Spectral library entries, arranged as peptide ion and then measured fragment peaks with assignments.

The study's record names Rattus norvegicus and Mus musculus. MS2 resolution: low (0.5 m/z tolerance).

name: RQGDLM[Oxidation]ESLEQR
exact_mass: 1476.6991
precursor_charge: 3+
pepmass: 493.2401
mz_values: [136.09,207.06,235.10,303.28,319.37,327.33,329.28,364.15,369.20,371.97,377.97,385.89,391.62,404.78,407.19,412.70,414.84,415.72,421.15,430.96,432.15,442.55,457.19,458.18,465.79,471.85,475.72,485.18,545.23,570.26,632.32,722.22,743.19,759.69,761.09,770.32,771.27,772.30,795.22,846.76]
intensity_values: [51.12,27.37,34.74,37.28,27.93,33.33,23.60,33.91,22.97,24.35,72.07,31.96,33.64,36.28,45.07,28.88,38.96,28.34,23.41,29.13,53.66,28.32,70.46,25.76,24.73,32.06,60.01,31.59,22.90,100.00,65.92,50.83,25.49,23.67,55.03,36.28,37.04,23.16,23.30,30.03]
ion: [null,null,null,"y2",null,null,null,null,null,null,null,null,null,null,null,null,null,null,null,null,"y3",null,"b4","b4+i",null,null,null,null,"y4","b5","y5",null,null,null,null,null,null,null,null,null]
Est. probability: 0.99

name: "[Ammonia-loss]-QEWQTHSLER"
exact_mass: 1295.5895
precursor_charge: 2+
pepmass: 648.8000
mz_values: [298.23,304.25,315.24,408.70,417.15,426.58,427.37,504.19,511.19,520.38,529.48,536.10,553.33,555.37,566.34,611.43,617.22,618.42,626.94,627.94,630.35,631.40,634.11,635.23,636.72,637.51,639.25,640.03,641.21,642.45,657.38,742.29,743.01,743.64,775.41,865.96,870.40,880.51,975.57,1122.70]
intensity_values: [6.35,4.28,5.23,4.31,11.54,7.15,18.01,36.60,4.44,6.60,8.53,6.12,4.20,5.08,4.93,7.81,17.86,4.93,5.05,11.88,18.69,25.10,6.32,4.89,4.74,4.31,16.22,100.00,39.04,10.32,7.10,36.84,6.25,10.72,6.83,5.62,5.10,12.88,5.59,6.37]
ion: [null,"y2",null,null,"y3",null,null,"y4",null,null,null,null,null,null,null,null,null,null,null,null,null,null,null,null,null,null,"b5-17","p-18^2",null,null,null,"y6",null,null,"b6-18",null,"y7","b7",null,null]
Est. probability: 0.99